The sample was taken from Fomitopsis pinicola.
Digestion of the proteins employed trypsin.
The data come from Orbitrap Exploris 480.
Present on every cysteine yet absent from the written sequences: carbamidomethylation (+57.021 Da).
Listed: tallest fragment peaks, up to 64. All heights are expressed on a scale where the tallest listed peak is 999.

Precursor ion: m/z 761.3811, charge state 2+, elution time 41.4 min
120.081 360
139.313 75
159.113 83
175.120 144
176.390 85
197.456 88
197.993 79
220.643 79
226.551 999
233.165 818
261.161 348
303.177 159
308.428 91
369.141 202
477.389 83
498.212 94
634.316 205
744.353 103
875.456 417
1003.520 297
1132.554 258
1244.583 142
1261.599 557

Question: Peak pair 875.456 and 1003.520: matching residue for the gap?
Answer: Between the peaks lies a gap of 128.064, matching glutamine (Q), for which the residue mass is 128.059.

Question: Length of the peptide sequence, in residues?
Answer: A total of 12 residues.

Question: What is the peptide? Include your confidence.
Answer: FIEEQLQTTEQR (99%)

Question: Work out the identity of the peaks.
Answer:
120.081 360 immonium F
139.313 75 unknown
159.113 83 unknown
175.120 144 y1
176.390 85 unknown
197.456 88 unknown
197.993 79 unknown
220.643 79 unknown
226.551 999 unknown
233.165 818 a2
261.161 348 b2
303.177 159 y2
308.428 91 unknown
369.141 202 unknown
477.389 83 unknown
498.212 94 unknown
634.316 205 y5
744.353 103 y6-H2O
875.456 417 y7
1003.520 297 y8
1132.554 258 y9
1244.583 142 y10-NH3
1261.599 557 y10

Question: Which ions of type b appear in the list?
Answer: b2.